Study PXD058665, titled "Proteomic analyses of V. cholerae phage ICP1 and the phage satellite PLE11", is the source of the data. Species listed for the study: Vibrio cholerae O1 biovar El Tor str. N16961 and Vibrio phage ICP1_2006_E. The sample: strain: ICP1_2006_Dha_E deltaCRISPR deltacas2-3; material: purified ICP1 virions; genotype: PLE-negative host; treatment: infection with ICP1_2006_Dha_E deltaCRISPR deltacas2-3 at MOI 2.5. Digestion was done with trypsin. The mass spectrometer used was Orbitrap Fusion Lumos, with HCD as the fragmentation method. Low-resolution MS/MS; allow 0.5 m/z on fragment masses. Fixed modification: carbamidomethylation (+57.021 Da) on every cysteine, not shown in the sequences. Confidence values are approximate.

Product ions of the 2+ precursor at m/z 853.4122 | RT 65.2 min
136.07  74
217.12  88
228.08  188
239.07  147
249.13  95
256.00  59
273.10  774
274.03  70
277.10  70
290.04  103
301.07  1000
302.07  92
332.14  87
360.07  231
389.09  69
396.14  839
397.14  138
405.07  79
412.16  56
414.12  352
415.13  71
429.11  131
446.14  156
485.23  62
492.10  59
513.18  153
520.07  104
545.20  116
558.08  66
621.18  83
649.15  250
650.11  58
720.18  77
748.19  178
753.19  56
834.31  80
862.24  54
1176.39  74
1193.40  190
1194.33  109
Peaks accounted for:
136.07 → Imm-Y
273.10 → a2
301.07 → b2
332.14 → y3
396.14 → b3-H2O
397.14 → b3-H2O isotope
414.12 → b3
415.13 → b3 isotope
429.11 → y4-NH3
446.14 → y4
485.23 → a4
513.18 → b4
545.20 → y5
834.31 → y7
1176.39 → y10-NH3
1193.40 → y10
1194.33 → y10 isotope
Peptide candidates:
1. HYIVPFDCEVNGQK (99%)
Mods: only the fixed ones; Chemical formula: C76H112N20O23S; Mass error: +9.9 ppm; Explained intensity: 65%; Bonds covered: 7 of 13; Precursor neutral mass: 1704.810 Da; Stretches of unproven order: H1-Y2, P5-D7, C8-E9, G12-K14